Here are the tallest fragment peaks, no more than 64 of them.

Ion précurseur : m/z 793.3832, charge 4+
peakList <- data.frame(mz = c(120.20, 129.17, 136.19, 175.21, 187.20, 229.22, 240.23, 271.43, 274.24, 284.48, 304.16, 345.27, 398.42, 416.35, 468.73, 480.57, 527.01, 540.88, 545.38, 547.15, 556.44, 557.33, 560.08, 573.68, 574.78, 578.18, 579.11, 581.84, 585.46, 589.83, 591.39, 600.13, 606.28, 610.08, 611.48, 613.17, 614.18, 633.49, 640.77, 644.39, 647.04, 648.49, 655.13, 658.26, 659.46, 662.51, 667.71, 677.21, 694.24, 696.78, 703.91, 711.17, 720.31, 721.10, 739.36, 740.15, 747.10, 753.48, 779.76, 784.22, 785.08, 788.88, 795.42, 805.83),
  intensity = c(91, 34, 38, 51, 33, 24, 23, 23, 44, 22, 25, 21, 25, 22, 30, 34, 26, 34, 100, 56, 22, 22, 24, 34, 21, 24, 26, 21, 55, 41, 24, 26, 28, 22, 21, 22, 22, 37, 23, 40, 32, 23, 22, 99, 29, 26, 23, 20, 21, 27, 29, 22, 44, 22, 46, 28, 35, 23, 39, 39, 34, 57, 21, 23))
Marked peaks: 120.20 [immonium F], 136.19 [immonium Y], 175.21 [y1+], 416.35 [y3+], 480.57 [b13+++], 545.38 [y4+], 556.44 [b10++], 589.83 [b16+++], 658.26 [y5+], 720.31 [b13++], 784.22 [b14++], 788.88 [parent-H2O++++]
Ranked matches:
1) GNKPDFHLAMPTEQAESFYNSFLEQLR via the M+1 peak (0.80)
Neutral mass: 3169.504 Da (M+1 peak)

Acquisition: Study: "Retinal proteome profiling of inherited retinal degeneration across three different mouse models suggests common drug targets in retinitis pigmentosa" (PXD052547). Derived from Mus musculus. The sample: material: retina; genotype: RhoP23H/WT heterozygous; health: retinitis pigmentosa model (autosomal dominant). Peptides were produced with trypsin as the protease. The instrument in this experiment was Orbitrap Fusion Lumos; ions were fragmented by HCD. Expect fragment mass errors of up to 0.5 m/z.